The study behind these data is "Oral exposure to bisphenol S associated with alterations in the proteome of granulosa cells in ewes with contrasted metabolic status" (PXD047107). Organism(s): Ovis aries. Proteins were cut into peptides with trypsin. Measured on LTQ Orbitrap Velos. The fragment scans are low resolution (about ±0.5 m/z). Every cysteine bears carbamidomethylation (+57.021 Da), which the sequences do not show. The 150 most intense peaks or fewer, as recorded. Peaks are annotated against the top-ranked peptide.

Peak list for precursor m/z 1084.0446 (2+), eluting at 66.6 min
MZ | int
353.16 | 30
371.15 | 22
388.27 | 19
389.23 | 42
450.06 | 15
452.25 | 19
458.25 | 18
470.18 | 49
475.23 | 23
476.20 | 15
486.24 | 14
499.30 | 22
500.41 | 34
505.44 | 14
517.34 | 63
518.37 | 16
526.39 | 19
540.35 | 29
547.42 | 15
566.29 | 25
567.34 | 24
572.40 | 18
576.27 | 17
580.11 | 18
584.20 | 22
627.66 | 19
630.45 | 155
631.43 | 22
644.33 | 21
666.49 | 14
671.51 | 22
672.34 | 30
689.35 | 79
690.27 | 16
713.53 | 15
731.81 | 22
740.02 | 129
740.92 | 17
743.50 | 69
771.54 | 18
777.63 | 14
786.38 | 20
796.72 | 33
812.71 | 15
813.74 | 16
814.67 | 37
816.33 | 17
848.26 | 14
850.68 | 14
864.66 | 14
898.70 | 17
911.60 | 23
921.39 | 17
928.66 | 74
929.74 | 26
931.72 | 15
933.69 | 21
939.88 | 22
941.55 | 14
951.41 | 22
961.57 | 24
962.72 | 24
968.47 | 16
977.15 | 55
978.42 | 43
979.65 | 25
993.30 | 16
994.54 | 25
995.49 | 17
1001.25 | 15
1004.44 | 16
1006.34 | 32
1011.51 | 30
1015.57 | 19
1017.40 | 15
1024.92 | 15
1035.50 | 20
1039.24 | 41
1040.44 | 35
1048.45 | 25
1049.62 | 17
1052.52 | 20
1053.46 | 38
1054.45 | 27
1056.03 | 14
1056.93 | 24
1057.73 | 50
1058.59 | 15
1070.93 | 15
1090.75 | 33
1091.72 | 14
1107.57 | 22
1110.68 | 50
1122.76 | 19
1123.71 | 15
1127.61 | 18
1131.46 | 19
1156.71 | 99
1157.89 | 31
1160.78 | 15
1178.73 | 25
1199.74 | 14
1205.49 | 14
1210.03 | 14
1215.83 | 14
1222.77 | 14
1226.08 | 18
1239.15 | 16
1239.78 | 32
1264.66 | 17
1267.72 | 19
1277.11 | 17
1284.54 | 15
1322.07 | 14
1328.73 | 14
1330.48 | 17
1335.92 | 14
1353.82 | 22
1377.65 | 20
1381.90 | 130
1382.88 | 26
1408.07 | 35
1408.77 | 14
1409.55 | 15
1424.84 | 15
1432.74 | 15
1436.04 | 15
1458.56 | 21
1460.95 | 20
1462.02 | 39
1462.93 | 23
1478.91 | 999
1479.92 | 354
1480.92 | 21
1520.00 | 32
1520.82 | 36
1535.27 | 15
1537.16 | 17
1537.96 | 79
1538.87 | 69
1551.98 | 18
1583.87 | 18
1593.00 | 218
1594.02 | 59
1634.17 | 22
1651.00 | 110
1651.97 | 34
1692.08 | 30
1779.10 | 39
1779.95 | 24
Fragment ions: -
Best candidate: none found
Measured neutral mass: 2166.075 Da